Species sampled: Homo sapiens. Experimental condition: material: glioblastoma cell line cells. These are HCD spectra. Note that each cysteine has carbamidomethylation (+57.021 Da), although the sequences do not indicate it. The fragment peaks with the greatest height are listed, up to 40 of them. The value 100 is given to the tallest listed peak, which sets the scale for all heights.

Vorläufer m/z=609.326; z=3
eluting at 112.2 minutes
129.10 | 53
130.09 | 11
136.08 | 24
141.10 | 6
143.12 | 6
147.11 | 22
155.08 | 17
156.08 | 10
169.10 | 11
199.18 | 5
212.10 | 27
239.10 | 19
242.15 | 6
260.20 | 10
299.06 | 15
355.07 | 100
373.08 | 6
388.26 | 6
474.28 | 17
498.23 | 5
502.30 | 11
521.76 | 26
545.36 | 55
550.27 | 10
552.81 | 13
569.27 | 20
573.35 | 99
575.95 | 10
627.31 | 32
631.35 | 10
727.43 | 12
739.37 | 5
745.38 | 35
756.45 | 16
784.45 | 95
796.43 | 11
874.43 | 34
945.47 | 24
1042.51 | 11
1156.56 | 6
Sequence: RLFGVPGGPAENENGALK (0.99)
Formula: C80H128N24O25
Calculated mass: 1824.9482 Da
Matched intensity: 73%
Protein: AP-4 complex accessory subunit RUSC1 (RUSC1, Q9BVN2)
Species: Homo sapiens
Measured neutral mass: 1824.956 Da
Order not shown by the fragments: R1-G4, G15-A16
Peaks accounted for: y1-18 (129.10), y1-17 (130.09), internal PA-28 (141.10), y1 (147.11), internal PG (155.08), internal PA (169.10), internal PGG (212.10), internal GAL (242.15), y2 (260.20), y4 (388.26), b4 (474.28), y5 (502.30), y10^2 (521.76), a5 (545.36), y11^2 (550.27), b5 (573.35), y13^2 (627.31), y6 (631.35), b7 (727.43), y7 (745.38), a8 (756.45), b8 (784.45), y8 (874.43), y9 (945.47), y10 (1042.51), y12 (1156.56)